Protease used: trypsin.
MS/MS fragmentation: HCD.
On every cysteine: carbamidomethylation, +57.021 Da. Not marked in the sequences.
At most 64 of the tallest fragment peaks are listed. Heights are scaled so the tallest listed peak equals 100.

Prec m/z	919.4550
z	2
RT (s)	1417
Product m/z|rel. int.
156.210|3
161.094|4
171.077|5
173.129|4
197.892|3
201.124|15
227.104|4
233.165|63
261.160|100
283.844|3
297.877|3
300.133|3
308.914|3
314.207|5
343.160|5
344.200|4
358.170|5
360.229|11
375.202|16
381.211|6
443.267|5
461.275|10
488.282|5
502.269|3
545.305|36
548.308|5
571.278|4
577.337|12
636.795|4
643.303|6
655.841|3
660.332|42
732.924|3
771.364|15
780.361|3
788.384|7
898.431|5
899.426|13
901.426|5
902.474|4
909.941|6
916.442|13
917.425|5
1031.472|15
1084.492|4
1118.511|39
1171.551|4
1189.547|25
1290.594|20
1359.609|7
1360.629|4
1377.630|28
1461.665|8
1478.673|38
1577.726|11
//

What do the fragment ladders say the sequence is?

Neutral mass 1836.895 Da (precursor m/z 919.4550, 2+).

Reading from the C-terminal end, the y series starts at water plus a proton (19.018):
y? 375.202: +356.184 = a gap, not read here
y? 488.282: +113.080 = L/I
y? 545.305: +57.023 = G
y? 660.332: +115.027 = tentatively D
y? 788.384: +128.052 = Q
y? 916.442: +128.058 = Q
y? 1031.472: +115.030 = D
y? 1118.511: +87.039 = S
y? 1189.547: +71.036 = A
y? 1290.594: +101.047 = T
y? 1377.630: +87.036 = S
y? 1478.673: +101.043 = T
Step from the last y ion to MH+: 359.23 = a gap, not read here

From the N-terminus, the b series, with one proton (1.007) as its origin:
b2 261.160: +260.153 = perhaps F + L/I (order unknown)
b3 360.229: +99.069 = V
b4 461.275: +101.046 = T
b5 548.308: +87.033 = S
b? 1577.726: +1029.418 = a gap, not read here
Whole peptide (MH+, less water) minus the last b ion: 242.17 = a gap, not read here

Across the two ladders, b 1577.726 to the complement of y 375.202: 114.02 = N

What the steps support is <gap 260.153>VTSTASDQQ<gap 115.027>GLN<gap 242.17>; they leave the rest open. Leu and Ile weigh the same, so both are written L.

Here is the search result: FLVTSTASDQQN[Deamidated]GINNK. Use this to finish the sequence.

The gap of 260.153 is FL, calculated 260.152.
The gap of 115.027 is N[Deamidated], calculated 115.027.
The gap of 242.17 is NK, calculated 242.138.
The peptide's calculated mass is 1836.885 Da.

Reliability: 98%
Labelled peaks: 375.202 = y3 | 488.282 = y4 | 545.305 = y5 | 660.332 = y6 | 788.384 = y7 | 916.442 = y8 | 1031.472 = y9 | 1118.511 = y10 | 1189.547 = y11 | 1290.594 = y12 | 1377.630 = y13 | 1478.673 = y14 | 261.160 = b2 | 360.229 = b3 | 461.275 = b4 | 548.308 = b5 | 1577.726 = b15 | 358.170 = y3-NH3 | 643.303 = y6-NH3 | 771.364 = y7-NH3 | 899.426 = y8-NH3 | 1171.551 = y11-H2O | 636.795 = y12-H2O^2 | 1359.609 = y13-H2O | 1461.665 = y14-NH3 | 780.361 = y15-H2O^2 | 443.267 = b4-H2O | 233.165 = a2 | 173.129 = internal VT-CO | 201.124 = internal VT | 314.207 = internal LVT